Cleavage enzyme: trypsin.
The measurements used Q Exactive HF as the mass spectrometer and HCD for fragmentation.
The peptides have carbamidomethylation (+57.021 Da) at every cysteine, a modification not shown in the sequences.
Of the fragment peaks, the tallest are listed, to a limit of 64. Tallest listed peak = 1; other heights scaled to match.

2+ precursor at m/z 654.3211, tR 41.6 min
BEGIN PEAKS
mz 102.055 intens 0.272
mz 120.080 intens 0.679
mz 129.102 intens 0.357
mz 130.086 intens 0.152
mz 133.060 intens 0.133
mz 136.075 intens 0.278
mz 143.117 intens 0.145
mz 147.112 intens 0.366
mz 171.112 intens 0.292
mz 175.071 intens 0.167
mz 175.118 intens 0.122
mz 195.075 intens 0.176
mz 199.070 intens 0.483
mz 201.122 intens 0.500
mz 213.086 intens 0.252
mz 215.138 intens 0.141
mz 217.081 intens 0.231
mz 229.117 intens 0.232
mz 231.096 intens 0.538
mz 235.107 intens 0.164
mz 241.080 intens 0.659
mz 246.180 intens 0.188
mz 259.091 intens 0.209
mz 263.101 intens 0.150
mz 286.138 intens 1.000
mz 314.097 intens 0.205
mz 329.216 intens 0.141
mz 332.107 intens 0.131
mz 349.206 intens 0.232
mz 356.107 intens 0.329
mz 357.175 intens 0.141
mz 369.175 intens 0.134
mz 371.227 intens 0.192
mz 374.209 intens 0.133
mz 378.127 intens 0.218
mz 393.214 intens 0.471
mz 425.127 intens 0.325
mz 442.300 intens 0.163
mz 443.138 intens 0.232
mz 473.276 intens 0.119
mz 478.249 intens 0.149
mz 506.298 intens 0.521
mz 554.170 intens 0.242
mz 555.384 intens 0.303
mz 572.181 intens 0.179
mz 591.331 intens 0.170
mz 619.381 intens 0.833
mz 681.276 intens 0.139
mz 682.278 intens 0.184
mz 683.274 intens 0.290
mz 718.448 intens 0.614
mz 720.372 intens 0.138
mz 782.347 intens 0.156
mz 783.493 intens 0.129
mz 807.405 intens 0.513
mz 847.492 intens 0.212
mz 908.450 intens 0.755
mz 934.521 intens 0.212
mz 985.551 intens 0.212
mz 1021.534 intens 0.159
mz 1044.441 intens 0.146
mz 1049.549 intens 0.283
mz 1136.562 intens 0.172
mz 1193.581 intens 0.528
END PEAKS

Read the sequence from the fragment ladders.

Precursor m/z 654.3211, charge 2+, neutral mass 1306.628 Da.

y ladder, starting at 19.018 for water plus a proton, read from the C-terminus:
y1 147.112: +128.094 = K
y2 246.180: +99.068 = V
y3 393.214: +147.034 = M(+15.99)
y4 506.298: +113.084 = L/I
y5 619.381: +113.083 = L/I
y6 718.448: +99.067 = V
y7 847.492: +129.044 = E
y8 934.521: +87.029 = S
y9 1049.549: +115.028 = D
Interval from the last y ion to the full peptide (MH+): 258.09 = a gap consistent with E + E

That gives [258.09 Da]DSEVLLM[+15.9949]VK; these steps do not settle the rest. Read L as L or I.

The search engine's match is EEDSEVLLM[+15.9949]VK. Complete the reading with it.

EE weighs 258.085, for the gap of 258.09.
The whole peptide comes to 1306.633 Da, against 1306.628 measured.

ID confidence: 99%
What each peak is: 619.381 is y5, 241.080 is b2-H2O, 718.448 is y6, 231.096 is a2, 506.298 is y4, 393.214 is y3, 147.112 is y1, 129.102 is y1-H2O, 356.107 is b3-H2O, 555.384 is y5-CH4SO, 1049.549 is y9, 102.055 is a1, 443.138 is b4-H2O, 985.551 is y9-CH4SO, 934.521 is y8, 847.492 is y7, 259.091 is b2, 314.097 is internal-EDS-H2O, 246.180 is y2, 572.181 is b5-H2O, 442.300 is y4-CH4SO, 130.086 is y1-NH3, 1044.441 is b9-H2O, 329.216 is y3-CH4SO, 374.209 is internal-LLM[+15.9949], 332.107 is internal-EDS, 783.493 is y7-CH4SO, 473.276 is internal-VLLM[+15.9949]